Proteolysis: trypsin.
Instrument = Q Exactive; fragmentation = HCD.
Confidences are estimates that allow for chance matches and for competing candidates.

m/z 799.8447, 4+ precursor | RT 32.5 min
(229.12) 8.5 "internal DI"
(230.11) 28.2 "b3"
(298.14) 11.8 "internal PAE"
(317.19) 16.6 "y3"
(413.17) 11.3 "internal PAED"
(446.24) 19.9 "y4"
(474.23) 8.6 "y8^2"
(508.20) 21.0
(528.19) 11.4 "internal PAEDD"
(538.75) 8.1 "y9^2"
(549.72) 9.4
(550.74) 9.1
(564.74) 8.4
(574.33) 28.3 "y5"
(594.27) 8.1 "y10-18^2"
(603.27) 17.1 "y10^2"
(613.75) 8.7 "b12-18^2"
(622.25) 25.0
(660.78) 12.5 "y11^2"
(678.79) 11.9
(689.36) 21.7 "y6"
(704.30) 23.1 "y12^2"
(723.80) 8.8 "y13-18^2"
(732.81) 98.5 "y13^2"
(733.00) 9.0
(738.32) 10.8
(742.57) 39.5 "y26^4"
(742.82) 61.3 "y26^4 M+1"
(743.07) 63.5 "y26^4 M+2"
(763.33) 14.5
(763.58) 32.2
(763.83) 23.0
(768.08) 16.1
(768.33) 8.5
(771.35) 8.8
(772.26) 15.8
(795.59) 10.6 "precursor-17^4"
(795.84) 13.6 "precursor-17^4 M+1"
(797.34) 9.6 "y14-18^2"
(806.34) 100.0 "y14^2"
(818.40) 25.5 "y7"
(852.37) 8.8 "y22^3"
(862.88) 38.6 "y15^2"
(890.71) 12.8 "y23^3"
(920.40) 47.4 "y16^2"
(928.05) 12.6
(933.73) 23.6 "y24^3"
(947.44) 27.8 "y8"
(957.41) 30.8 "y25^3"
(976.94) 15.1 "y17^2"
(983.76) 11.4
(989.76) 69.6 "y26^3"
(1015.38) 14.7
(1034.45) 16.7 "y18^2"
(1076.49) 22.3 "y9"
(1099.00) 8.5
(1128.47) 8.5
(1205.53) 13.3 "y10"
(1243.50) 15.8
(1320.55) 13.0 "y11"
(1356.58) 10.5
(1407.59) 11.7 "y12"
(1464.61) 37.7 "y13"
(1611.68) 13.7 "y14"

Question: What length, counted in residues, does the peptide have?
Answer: Peptide length = 29 residues.

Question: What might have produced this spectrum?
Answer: GATPAEDDEDKDIDLFGSDEEEEDKEAAR
Certainty: 0.99